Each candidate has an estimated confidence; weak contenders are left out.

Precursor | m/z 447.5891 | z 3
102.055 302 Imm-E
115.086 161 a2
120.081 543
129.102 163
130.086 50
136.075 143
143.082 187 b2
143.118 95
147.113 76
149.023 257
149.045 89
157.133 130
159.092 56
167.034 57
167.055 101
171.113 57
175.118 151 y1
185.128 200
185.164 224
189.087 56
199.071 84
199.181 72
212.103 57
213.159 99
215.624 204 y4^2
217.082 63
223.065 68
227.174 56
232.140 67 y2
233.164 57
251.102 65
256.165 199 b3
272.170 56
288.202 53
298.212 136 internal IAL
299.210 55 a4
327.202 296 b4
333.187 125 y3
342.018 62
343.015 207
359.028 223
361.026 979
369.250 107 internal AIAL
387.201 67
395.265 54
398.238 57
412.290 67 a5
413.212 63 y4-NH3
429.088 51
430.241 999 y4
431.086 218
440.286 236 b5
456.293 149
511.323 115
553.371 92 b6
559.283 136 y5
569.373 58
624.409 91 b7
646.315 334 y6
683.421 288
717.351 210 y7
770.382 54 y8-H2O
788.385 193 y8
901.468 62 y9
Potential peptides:
1) AAIALLAASEPTGR (near certain, 99%)
Bond coverage: 12 of 13
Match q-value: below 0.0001
Residues the ladder does not order: none

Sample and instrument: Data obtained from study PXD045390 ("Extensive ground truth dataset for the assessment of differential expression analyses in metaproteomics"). Proteins were cut into peptides with trypsin. Precursors were fragmented using HCD; instrument: Orbitrap Exploris 480.